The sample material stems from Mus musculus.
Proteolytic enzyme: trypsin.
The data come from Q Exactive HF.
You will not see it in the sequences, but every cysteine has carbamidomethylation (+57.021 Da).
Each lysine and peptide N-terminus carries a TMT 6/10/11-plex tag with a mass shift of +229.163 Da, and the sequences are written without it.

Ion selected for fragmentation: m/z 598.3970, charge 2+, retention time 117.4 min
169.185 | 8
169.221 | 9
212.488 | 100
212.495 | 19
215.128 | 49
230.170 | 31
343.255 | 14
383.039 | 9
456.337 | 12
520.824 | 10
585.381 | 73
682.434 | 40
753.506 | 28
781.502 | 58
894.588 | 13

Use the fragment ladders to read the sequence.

The precursor is at m/z 598.3970, its charge is 2+, and its neutral mass is 1194.779 Da.

b series, N-terminal residue first, counted from a proton (1.007):
b1 343.255: +342.248 = L/I with the terminal +229.16
b2 456.337: +113.082 = L/I
b3 585.381: +129.044 = E
b4 682.434: +97.053 = P
b5 781.502: +99.068 = V
b6 894.588: +113.086 = L/I
Delta (MH+ - H2O - last b): 283.19 = an unread stretch

The steps fix LLEPVL<283.19>, where a mass stands for residues that they leave open. Read L as L or I.

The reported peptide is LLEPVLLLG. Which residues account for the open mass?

The gap of 283.19 is LLG, calculated 283.190.
Calculated mass 1194.779 Da; observed 1194.779 Da.

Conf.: firm
Explained peaks:
230.17,cleaved tag
343.26,b1
456.34,b2
585.38,b3
682.43,b4
753.51,a5
781.50,b5
894.59,b6